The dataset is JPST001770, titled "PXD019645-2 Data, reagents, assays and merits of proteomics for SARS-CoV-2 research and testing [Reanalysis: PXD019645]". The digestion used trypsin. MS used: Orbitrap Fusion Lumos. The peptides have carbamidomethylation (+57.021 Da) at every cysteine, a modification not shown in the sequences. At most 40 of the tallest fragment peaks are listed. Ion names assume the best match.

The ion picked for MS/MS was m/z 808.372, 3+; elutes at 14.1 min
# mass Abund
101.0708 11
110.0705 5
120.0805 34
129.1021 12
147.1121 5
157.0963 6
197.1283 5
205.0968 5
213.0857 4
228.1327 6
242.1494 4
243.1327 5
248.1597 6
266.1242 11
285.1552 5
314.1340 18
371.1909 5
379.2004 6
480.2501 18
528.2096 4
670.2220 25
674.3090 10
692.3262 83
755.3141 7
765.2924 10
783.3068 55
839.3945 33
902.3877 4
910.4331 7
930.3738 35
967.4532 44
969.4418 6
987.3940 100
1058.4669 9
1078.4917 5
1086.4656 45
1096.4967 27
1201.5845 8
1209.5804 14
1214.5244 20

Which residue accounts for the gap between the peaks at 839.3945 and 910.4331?
Gap: 71.0386 | Match: alanine (A) | Residue mass: 71.0371

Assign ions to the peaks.
b8 at 987.3940, y6 at 692.3262, b6 at 783.3068, b9 at 1086.4656, y9 at 967.4532, b7 at 930.3738, immonium F at 120.0805, y7 at 839.3945, y10 at 1096.4967, b5 at 670.2220, b10 at 1214.5244, y4 at 480.2501, internal PDT at 314.1340, y11 at 1209.5804, y1-H2O at 129.1021, b2 at 266.1242, immonium Q at 101.0708, b6-H2O at 765.2924, a9 at 1058.4669, a6 at 755.3141, y8 at 910.4331, y2 at 248.1597, internal GV at 157.0963, y3 at 379.2004, internal VQ at 228.1327, internal GVQ at 285.1552, internal LE at 243.1327, y1 at 147.1121, internal QLE at 371.1909, immonium H at 110.0705, internal FG at 205.0968, y10-H2O at 1078.4917, internal QL at 242.1494, internal PD at 213.0857

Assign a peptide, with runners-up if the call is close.
HQCEDIFGVQLEGAFPDTMTK, 99%

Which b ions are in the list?
b2, b5, b6, b7, b8, b9 and b10.

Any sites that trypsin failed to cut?
None present.

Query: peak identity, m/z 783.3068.
Ion b6 is the peak at m/z 783.3068: the first 6 residues (HQCEDI), charge 1+.

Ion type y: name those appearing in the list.
y1, y2, y3, y4, y6, y7, y8, y9, y10 and y11.